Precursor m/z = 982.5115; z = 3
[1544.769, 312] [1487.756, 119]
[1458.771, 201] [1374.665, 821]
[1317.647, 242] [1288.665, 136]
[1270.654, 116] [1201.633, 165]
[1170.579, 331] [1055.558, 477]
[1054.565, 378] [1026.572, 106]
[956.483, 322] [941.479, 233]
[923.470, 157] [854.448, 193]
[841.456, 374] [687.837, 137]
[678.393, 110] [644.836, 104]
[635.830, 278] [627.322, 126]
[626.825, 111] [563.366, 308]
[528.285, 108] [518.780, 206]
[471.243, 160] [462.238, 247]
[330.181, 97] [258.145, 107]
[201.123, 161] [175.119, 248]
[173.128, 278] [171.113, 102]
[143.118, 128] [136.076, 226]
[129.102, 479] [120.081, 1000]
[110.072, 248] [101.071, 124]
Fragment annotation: 175.119: y1, 563.366: y4, 678.393: y5, 841.456: y6, 956.483: y7, 1055.558: y8, 528.285: y8²⁺, 1170.579: y9, 1317.647: y10, 1374.665: y11, 687.837: y11²⁺, 1487.756: y12, 1544.769: y13, 627.322: b5, 854.448: b7, 941.479: b8, 471.243: b8²⁺, 1054.565: b9, 1201.633: b10, 1288.665: b11, 644.836: b11²⁺, 1458.771: b13, 923.470: b8-H2O, 462.238: b8-H2O²⁺, 518.780: b9-H2O²⁺, 1270.654: b11-H2O, 635.830: b11-H2O²⁺, 101.071: a1, 1026.572: a9, 143.118: int LG-CO, 171.113: int LG, 173.128: int IS-CO, 201.123: int IS, 258.145: int SLG, 120.081: imm(F), 136.076: imm(Y)
Ranking:
* QNIRDNISLFSLGIGFDVDYDFLKR	0.99
Modifications: none | Molecular formula: C134H205N35O40 | Mass error: +1.5 ppm | Share of listed intensity explained: 90% | Bonds covered: 17 of 24 | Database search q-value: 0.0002 | Observed mass: 2944.513 Da | Order not shown by the fragments: Q1-D5, N6-I7, F22-K24

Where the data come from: The protein sample was treated with trypsin for digestion. Data were collected on Q Exactive HF-X.